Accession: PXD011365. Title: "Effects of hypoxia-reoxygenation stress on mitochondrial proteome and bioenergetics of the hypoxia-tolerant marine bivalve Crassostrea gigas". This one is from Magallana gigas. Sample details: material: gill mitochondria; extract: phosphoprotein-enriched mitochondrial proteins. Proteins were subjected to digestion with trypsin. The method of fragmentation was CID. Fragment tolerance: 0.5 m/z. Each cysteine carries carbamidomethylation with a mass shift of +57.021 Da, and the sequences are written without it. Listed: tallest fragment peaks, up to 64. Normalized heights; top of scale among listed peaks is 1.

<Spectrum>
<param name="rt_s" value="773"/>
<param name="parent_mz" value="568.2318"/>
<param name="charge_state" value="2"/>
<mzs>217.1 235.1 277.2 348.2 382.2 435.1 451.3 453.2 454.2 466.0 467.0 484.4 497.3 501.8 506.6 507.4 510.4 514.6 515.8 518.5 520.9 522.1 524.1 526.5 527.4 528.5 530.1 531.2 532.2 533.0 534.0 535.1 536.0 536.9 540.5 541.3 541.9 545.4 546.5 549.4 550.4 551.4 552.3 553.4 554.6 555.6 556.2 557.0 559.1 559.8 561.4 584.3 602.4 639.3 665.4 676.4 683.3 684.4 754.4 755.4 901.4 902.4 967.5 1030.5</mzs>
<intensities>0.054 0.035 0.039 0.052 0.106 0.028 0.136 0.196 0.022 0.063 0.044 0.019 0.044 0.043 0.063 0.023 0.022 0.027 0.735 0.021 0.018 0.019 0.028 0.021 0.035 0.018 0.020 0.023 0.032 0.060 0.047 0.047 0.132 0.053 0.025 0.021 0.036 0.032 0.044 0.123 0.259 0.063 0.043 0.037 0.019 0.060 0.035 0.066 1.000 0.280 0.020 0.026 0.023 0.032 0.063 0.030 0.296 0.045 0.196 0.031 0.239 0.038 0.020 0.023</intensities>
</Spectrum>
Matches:
- HTEESVAM[Oxidation]ES (prob. 0.99)
Modifications: oxidation on M8; Calculated monoisotopic mass: 1134.4499 Da; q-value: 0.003; Neutral mass: 1134.449 Da
Peak assignments:
y2-H2O 217.1
y2 235.1
y3 382.2
b8(2+) 451.3
y4 453.2
y4 M+1 454.2
b4 497.3
b9(2+) 515.8
prec-H2O(2+) 559.1
b5 584.3
y6 639.3
b6-H2O 665.4
b6 683.3
b6 M+1 684.4
b7 754.4
b7 M+1 755.4
b8 901.4
b8 M+1 902.4
b9 1030.5